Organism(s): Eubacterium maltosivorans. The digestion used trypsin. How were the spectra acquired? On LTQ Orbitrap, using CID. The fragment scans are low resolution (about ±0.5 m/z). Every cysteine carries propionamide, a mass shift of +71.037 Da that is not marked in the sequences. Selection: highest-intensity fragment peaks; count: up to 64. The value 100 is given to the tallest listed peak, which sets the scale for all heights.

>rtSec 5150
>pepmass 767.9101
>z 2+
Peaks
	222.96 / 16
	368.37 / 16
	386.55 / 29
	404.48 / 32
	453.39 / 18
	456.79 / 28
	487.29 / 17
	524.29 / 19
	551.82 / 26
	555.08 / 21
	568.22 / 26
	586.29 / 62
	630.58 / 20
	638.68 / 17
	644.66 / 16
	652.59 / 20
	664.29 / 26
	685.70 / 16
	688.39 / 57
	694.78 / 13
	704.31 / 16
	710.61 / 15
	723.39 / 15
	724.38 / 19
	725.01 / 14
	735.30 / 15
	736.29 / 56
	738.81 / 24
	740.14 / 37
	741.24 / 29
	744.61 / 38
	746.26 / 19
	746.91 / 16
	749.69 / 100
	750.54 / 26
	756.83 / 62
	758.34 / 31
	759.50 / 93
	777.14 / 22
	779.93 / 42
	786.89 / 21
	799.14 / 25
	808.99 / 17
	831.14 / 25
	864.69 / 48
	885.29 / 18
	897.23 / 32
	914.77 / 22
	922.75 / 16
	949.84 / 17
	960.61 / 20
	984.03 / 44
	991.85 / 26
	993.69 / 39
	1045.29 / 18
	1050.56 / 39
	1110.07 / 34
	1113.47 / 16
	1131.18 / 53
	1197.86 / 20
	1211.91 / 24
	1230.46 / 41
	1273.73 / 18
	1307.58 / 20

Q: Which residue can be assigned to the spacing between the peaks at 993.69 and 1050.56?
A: That is a gap of 56.87, so it matches glycine (G) (residue mass 57.02).

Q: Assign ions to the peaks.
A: y4 = 404.48 | y6 = 664.29 | y8 = 864.69 | y9 = 993.69 | y10 = 1050.56 | b8 = 758.34 | b12 = 1230.46 | b6-H2O = 524.29 | b11-H2O = 1113.47

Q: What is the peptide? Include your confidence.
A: EVAANGESILFVGTK
Confidence: firm, 99%

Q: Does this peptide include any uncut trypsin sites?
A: No, none.

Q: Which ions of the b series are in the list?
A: b8 and b12.

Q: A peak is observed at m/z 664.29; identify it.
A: The ion y6 accounts for m/z 664.29: the last 6 residues (LFVGTK), charge 1+.